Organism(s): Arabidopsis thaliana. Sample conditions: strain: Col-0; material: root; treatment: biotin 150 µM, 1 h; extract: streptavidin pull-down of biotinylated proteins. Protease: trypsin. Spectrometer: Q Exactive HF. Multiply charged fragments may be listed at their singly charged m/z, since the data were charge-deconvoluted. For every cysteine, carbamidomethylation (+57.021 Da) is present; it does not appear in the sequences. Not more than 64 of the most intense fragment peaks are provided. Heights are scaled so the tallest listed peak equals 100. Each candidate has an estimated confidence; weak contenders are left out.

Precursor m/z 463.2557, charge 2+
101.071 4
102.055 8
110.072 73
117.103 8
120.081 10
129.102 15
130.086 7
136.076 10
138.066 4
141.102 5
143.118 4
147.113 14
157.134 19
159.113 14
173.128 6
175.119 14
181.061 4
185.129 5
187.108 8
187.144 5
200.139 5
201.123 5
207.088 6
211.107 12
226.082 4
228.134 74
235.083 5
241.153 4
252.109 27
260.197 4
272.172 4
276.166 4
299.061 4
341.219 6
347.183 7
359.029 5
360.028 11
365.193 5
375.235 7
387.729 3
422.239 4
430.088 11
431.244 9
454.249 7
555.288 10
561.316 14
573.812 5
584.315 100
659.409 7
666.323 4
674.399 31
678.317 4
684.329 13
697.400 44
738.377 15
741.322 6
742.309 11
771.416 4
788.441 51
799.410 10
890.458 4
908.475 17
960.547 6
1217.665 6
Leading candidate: HNLWVTR [99%]
Modified residues: none; Molecular formula: C42H64N14O10; Mass error: +4.2 ppm; Share of listed intensity explained: 30%; Observed mass: 924.497 Da; Residues the ladder does not order: none
Annotation:
  110.072 immonium H
  788.441 y6
  674.399 y5
  252.109 b2
  561.316 y4
  175.119 y1
  375.235 y3
  454.249 parent-H2O²⁺
  347.183 b3-H2O
  235.083 b2-NH3
  365.193 b3
  276.166 y2
  771.416 y6-NH3